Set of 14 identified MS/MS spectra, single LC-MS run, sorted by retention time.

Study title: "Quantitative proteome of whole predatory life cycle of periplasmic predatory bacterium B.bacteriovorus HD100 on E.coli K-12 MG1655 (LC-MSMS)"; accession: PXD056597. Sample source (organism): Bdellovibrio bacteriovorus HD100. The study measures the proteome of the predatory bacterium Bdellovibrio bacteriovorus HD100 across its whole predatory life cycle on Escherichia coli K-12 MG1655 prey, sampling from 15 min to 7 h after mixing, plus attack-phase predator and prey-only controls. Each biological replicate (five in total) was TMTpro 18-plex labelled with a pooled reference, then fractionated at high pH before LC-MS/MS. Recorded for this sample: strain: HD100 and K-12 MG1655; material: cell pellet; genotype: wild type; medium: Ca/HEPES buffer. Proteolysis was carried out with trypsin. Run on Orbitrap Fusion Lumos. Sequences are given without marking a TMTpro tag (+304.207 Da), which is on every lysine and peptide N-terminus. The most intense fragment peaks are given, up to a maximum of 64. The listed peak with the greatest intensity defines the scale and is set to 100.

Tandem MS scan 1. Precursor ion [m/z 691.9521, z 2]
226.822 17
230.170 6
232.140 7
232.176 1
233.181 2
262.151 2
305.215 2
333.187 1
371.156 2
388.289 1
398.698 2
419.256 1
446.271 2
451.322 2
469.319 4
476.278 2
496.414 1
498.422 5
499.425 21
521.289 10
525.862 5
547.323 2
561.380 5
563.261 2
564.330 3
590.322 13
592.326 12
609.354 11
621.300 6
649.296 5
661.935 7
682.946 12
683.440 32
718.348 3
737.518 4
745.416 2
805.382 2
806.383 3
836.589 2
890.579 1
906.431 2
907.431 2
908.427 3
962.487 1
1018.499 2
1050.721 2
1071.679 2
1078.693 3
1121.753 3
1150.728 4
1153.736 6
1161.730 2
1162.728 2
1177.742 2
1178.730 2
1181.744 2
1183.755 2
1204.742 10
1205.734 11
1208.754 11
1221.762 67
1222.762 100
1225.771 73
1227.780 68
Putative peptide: KVTLASR (probable)
Share of listed intensity explained: 12%; Protein: Putative cytochrome B subunit (sdhC, Q6MRQ1); Neutral mass: 1381.890 Da; Stretches of unproven order: S6-R7
Annotated peaks:
m/z 683.440: prec-NH3++
m/z 682.946: prec-H2O++
m/z 525.862: b4++
m/z 561.380: b5++
m/z 737.518: b1
m/z 1121.753: b5
m/z 547.323: y5
m/z 305.215: intact tag
m/z 262.151: y2
m/z 446.271: y4
m/z 836.589: b2
m/z 1050.721: b4
m/z 333.187: y3

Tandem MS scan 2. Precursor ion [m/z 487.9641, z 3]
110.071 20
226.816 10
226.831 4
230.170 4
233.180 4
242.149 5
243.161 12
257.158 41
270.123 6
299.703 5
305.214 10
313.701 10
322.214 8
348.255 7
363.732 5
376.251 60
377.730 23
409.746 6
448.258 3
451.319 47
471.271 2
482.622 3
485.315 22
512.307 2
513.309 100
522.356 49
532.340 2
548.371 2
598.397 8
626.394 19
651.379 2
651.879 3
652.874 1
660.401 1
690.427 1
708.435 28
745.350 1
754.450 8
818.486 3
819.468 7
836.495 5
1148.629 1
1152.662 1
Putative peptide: AHIQWAK (confident)
Share of listed intensity explained: 84%; Protein: Formimidoylglutamase (hutG, Q6MM35); Neutral mass: 1460.870 Da; Stretches of unproven order: none
Annotated peaks:
m/z 513.309: b2
m/z 376.251: b1
m/z 522.356: y2
m/z 451.319: y1
m/z 257.158: b2++
m/z 708.435: y3
m/z 377.730: b4++
m/z 485.315: a2
m/z 110.071: Imm-H
m/z 626.394: b3
m/z 305.214: intact tag
m/z 313.701: b3++
m/z 598.397: a3
m/z 754.450: b4
m/z 348.255: a1
m/z 819.468: y4-NH3
m/z 836.495: y4
m/z 242.149: internal IQ
m/z 818.486: y4-H2O
m/z 690.427: y3-H2O

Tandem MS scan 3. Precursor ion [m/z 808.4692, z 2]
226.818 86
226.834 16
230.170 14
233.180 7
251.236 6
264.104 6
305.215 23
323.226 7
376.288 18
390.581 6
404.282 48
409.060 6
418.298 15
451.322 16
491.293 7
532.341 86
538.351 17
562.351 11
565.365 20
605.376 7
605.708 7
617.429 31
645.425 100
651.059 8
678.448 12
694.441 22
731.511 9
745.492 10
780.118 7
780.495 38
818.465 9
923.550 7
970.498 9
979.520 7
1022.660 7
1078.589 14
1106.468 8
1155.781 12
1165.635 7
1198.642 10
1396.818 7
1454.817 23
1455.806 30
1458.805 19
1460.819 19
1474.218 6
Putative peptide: LGSMTQGVSK (probable)
Share of listed intensity explained: 16%; Protein: RNA polymerase sigma factor 70 region 4 type 2 domain-containing protein (Bd0213, Q6MR83); Neutral mass: 1614.924 Da; Stretches of unproven order: G2-S3, T5-Q6
Annotated peaks:
m/z 305.215: intact tag
m/z 694.441: y4
m/z 538.351: y2
m/z 451.322: y1
m/z 418.298: b1
m/z 1078.589: b8
m/z 562.351: b3
m/z 1198.642: y9
m/z 923.550: y6
m/z 979.520: b7

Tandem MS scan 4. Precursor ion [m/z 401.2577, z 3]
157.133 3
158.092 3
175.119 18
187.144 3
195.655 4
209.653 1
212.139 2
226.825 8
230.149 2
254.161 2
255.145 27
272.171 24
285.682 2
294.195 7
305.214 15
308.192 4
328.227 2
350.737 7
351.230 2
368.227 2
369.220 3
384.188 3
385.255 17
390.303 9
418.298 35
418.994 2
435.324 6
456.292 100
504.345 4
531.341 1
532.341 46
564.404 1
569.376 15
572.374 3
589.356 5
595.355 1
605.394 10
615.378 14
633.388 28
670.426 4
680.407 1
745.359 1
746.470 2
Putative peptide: LNTLALPR (confident)
Share of listed intensity explained: 83%; Protein: Large ribosomal subunit protein uL5 (rplE, Q6MJ25); Neutral mass: 1200.751 Da; Stretches of unproven order: none
Annotated peaks:
m/z 456.292: y4
m/z 532.341: b2
m/z 418.298: b1
m/z 633.388: b3
m/z 255.145: y2-NH3
m/z 272.171: y2
m/z 175.119: y1
m/z 385.255: y3
m/z 305.214: intact tag
m/z 569.376: y5
m/z 615.378: b3-H2O
m/z 605.394: a3
m/z 390.303: a1
m/z 504.345: a2
m/z 670.426: y6
m/z 158.092: y1-NH3
m/z 368.227: y3-NH3
m/z 254.161: y2-H2O
m/z 746.470: b4

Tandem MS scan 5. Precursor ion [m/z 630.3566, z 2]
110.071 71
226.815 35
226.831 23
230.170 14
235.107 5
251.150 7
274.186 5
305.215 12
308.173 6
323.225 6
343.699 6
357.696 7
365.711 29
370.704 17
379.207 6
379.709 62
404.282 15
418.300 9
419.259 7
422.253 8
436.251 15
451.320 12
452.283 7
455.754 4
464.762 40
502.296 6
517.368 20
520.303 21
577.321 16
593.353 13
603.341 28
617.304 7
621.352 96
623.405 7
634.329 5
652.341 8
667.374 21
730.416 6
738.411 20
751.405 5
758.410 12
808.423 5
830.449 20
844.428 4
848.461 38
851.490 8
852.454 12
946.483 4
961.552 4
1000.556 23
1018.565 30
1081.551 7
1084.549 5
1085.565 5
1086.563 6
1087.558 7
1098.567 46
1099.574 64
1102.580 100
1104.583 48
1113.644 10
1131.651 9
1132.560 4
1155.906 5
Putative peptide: FTNALSFR (probable)
Share of listed intensity explained: 14%; Protein: Putative transposase (Bd2415, Q6MKH6); Neutral mass: 1258.699 Da; Stretches of unproven order: T2-N3, S6-R8
Annotated peaks:
m/z 621.352: prec-H2O++
m/z 667.374: b3
m/z 738.411: b4
m/z 305.215: intact tag
m/z 851.490: b5
m/z 452.283: b1

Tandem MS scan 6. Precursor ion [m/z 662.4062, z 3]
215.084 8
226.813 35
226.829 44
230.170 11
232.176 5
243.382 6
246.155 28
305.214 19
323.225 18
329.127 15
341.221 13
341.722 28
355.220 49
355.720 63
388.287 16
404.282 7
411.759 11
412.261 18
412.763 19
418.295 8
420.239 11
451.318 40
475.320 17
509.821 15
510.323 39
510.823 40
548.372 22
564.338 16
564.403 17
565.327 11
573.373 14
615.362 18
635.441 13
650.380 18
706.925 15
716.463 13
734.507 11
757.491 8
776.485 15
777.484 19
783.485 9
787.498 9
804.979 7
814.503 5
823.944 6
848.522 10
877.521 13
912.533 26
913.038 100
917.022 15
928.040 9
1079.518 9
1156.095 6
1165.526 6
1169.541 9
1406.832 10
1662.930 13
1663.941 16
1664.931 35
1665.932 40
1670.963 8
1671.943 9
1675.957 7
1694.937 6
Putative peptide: DKYNVALITLAR (probable)
Share of listed intensity explained: 12%; Protein: Membrane-bound lytic murein transglycosylase, putative (Bd3243, Q6MIC1); Neutral mass: 1984.197 Da; Stretches of unproven order: K2-N4, I8-L10, A11-R12
Annotated peaks:
m/z 246.155: y2
m/z 305.214: intact tag
m/z 650.380: b6++
m/z 706.925: b7++
m/z 573.373: y5
m/z 420.239: b1
m/z 565.327: b4++
m/z 783.485: y11++
m/z 757.491: y7
m/z 804.979: b9-H2O++

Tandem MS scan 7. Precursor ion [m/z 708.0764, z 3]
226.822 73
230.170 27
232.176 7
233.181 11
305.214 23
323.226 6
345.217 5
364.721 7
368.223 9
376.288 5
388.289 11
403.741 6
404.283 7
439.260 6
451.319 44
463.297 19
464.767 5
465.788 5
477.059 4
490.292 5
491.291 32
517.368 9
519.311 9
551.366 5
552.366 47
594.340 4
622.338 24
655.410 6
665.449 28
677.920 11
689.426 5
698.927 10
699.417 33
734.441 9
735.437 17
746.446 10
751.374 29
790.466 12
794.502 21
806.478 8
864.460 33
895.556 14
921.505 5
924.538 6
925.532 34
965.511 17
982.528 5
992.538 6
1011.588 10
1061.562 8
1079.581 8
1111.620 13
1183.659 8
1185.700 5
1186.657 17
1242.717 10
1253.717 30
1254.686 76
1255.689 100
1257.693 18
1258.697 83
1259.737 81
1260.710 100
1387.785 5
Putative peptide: SVMLAADSIALGHTK (probable)
Share of listed intensity explained: 15%; Protein: Probable acetyl-CoA acetyltransferase (Bd2095, Q6MLB9); Neutral mass: 2121.207 Da; Stretches of unproven order: S1-L4, A6-D7, A10-L11
Annotated peaks:
m/z 552.366: y2
m/z 451.319: y1
m/z 305.214: intact tag
m/z 735.437: b4
m/z 746.446: y4
m/z 1061.562: b8-H2O
m/z 1079.581: b8
m/z 806.478: b5
m/z 364.721: y4-H2O++
m/z 992.538: b7
m/z 689.426: y3
m/z 465.788: y6++
m/z 345.217: y3++
m/z 1387.785: y11

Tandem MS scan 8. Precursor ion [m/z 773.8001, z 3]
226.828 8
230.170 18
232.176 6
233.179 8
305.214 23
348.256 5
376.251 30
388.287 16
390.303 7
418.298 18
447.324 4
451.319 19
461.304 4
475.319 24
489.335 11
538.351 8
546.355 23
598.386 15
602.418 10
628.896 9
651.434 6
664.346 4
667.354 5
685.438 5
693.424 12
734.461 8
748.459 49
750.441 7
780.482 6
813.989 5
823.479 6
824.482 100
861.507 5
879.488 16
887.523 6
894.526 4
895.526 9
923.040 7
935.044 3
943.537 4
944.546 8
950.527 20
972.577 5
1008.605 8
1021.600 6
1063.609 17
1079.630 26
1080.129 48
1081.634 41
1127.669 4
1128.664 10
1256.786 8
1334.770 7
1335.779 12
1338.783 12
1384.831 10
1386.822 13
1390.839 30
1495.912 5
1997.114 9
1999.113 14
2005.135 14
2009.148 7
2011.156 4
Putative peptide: AVAFGEALKPEFK (confident)
Share of listed intensity explained: 49%; Protein: Serine hydroxymethyltransferase (glyA, Q6MLK1); Neutral mass: 2318.378 Da; Stretches of unproven order: P10-E11
Annotated peaks:
m/z 824.482: y4
m/z 748.459: b9++
m/z 376.251: b1
m/z 475.319: b2
m/z 546.355: b3
m/z 305.214: intact tag
m/z 950.527: b7
m/z 451.319: y1
m/z 1063.609: b8
m/z 879.488: b6
m/z 598.386: y2
m/z 693.424: b4
m/z 628.896: y5++
m/z 1256.786: y5
m/z 923.040: y11++
m/z 750.441: b5
m/z 887.523: y10++
m/z 1495.912: b9
m/z 813.989: y9++
m/z 685.438: y6++
m/z 348.256: a1
m/z 972.577: y12++
m/z 861.507: b11++
m/z 447.324: a2
m/z 935.044: b12++
Likely interfering peptide: IALYELSK (2+, m/z 772.98): b2 489.335, y2 538.351, b3 602.418, y3 651.434, y4 780.482, b5 894.526, y5 943.537, y7 1127.669

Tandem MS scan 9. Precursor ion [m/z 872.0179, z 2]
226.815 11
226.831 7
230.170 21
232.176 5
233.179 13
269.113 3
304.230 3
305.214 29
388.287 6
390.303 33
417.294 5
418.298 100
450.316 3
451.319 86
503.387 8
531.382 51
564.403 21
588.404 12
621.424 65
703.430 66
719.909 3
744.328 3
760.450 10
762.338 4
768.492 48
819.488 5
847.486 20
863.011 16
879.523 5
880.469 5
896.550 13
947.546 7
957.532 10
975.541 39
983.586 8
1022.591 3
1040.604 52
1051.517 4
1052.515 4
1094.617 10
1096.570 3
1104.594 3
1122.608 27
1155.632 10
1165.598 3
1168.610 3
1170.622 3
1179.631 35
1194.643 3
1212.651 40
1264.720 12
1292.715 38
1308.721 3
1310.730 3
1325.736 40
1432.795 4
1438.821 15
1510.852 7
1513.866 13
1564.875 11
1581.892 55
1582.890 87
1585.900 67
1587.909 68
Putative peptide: LLGDGSQFGIK (confident)
Share of listed intensity explained: 68%; Protein: Glucose-1-phosphate thymidylyltransferase (rfbA, Q6MLY3); Neutral mass: 1742.021 Da; Stretches of unproven order: none
Annotated peaks:
m/z 418.298: b1
m/z 451.319: y1
m/z 703.430: b4
m/z 621.424: y3
m/z 1040.604: y7
m/z 531.382: b2
m/z 768.492: y4
m/z 1212.651: y9
m/z 1325.736: y10
m/z 975.541: b7
m/z 1292.715: b10
m/z 1179.631: b9
m/z 390.303: a1
m/z 305.214: intact tag
m/z 1122.608: b8
m/z 564.403: y2
m/z 847.486: b6
m/z 863.011: prec-H2O++
m/z 896.550: y5
m/z 1264.720: a10
m/z 588.404: b3
m/z 957.532: b7-H2O
m/z 760.450: b5
m/z 1155.632: y8
m/z 1094.617: a8
m/z 503.387: a2
m/z 983.586: y6
m/z 947.546: a7
m/z 879.523: y5-NH3
m/z 819.488: a6
m/z 1022.591: y7-H2O
m/z 1104.594: b8-H2O
m/z 1194.643: y9-H2O
m/z 1308.721: y10-NH3

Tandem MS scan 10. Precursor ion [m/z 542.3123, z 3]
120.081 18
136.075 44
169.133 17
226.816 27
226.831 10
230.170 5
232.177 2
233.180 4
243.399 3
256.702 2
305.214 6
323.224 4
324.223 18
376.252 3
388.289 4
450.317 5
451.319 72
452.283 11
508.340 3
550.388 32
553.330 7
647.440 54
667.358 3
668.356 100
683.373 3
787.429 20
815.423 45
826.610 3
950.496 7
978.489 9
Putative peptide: FTDFYPVK (confident)
Share of listed intensity explained: 82%; Protein: Uncharacterized protein (Bd1177, Q6MNR1); Neutral mass: 1623.915 Da; Stretches of unproven order: none
Annotated peaks:
m/z 668.356: b3
m/z 451.319: y1
m/z 647.440: y3
m/z 815.423: b4
m/z 136.075: Imm-Y
m/z 550.388: y2
m/z 787.429: a4
m/z 120.081: Imm-F
m/z 324.223: y3++
m/z 452.283: b1
m/z 978.489: b5
m/z 950.496: a5
m/z 553.330: b2
m/z 305.214: intact tag

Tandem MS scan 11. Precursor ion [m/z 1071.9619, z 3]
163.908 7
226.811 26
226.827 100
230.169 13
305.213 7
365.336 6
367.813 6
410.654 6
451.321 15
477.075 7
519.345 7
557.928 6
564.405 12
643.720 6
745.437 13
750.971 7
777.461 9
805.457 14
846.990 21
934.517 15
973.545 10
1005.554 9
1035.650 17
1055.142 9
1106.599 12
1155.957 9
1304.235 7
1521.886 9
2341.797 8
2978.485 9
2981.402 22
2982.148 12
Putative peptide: TIAQTDATPGKPFIEPQFVLK (probable)
Share of listed intensity explained: 30%; Protein: Putative chemotaxis protein CheX (cheX, Q6MM24); Neutral mass: 3212.864 Da; Stretches of unproven order: T1-I2, A3-D6, P9-K11, P12-E15, P16-V19
Annotated peaks:
m/z 846.990: b11++
m/z 1035.650: y6
m/z 934.517: b6
m/z 451.321: y1
m/z 1106.599: b8
m/z 564.405: y2
m/z 1005.554: b7
m/z 1521.886: y10
m/z 1304.235: y18-NH3++
m/z 305.213: intact tag
m/z 519.345: b2

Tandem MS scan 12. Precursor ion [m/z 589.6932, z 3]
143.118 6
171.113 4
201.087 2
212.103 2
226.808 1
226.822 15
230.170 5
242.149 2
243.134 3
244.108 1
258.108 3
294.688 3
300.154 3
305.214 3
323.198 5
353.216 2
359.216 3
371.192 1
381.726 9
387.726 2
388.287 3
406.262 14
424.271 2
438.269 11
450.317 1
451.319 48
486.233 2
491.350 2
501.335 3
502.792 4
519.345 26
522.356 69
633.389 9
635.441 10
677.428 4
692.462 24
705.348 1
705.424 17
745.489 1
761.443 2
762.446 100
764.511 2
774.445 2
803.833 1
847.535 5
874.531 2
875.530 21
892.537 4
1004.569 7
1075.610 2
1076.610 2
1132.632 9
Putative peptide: TIWGIEAGLAK (confident)
Share of listed intensity explained: 82%; Protein: Lipoprotein (Bd3380, Q6MI02); Neutral mass: 1766.058 Da; Stretches of unproven order: none
Annotated peaks:
m/z 762.446: b4
m/z 522.356: y2
m/z 451.319: y1
m/z 519.345: b2
m/z 692.462: y4
m/z 875.530: b5
m/z 705.424: b3
m/z 406.262: b1
m/z 635.441: y3
m/z 1132.632: b8
m/z 1004.569: b6
m/z 143.118: internal GI-CO
m/z 847.535: a5
m/z 171.113: internal GI
m/z 677.428: a3
m/z 892.537: y6
m/z 243.134: internal IE
m/z 501.335: b2-H2O
m/z 258.108: internal EAG
m/z 305.214: intact tag
m/z 300.154: internal GIE
m/z 491.350: a2
m/z 1076.610: b7 M+1
m/z 242.149: internal AGL
m/z 1075.610: b7
m/z 486.233: internal WGIE
m/z 874.531: y6-H2O
m/z 201.087: internal EA
m/z 371.192: internal GIEA
m/z 244.108: internal WG

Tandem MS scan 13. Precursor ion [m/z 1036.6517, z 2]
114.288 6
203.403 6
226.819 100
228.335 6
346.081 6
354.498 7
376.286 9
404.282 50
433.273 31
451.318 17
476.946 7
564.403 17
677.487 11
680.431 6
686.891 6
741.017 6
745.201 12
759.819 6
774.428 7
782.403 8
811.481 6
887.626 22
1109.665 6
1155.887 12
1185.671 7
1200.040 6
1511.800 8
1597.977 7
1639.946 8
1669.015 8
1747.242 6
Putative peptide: VPSGEIINAPLLLK (probable)
Share of listed intensity explained: 35%; Protein: Putative N-acetylneuraminic acid synthetase (neuB, Q6MMF1); Neutral mass: 2071.289 Da; Stretches of unproven order: P2-E5, I6-A9, P10-L11
Annotated peaks:
m/z 404.282: b1
m/z 887.626: y5
m/z 564.403: y2
m/z 451.318: y1
m/z 677.487: y3
m/z 376.286: a1
m/z 1669.015: y13
m/z 774.428: b5
m/z 1185.671: b9

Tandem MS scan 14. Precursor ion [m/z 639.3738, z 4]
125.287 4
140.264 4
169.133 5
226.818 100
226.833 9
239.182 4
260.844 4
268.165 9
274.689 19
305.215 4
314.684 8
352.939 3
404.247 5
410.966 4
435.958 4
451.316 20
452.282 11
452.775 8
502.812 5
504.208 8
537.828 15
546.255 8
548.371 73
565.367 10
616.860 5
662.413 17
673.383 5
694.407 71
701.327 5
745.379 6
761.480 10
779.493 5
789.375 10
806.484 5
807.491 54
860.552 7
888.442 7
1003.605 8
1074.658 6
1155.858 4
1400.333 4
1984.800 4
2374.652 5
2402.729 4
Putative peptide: FLELPVAYDATAVVVNPK (confident)
Share of listed intensity explained: 57%; Protein: Phosphate-binding protein (pstS, Q6MMH3); Neutral mass: 2553.466 Da; Stretches of unproven order: P5-V6, Y8-V13
Annotated peaks:
m/z 548.371: y2
m/z 694.407: b3
m/z 807.491: b4
m/z 451.316: y1
m/z 274.689: y2++
m/z 662.413: y3
m/z 452.282: b1
m/z 565.367: b2
m/z 761.480: y4
m/z 268.165: internal PVA
m/z 546.255: internal PVAYD
m/z 1003.605: b6
m/z 860.552: y5
m/z 1074.658: b7
m/z 779.493: a4
m/z 305.215: intact tag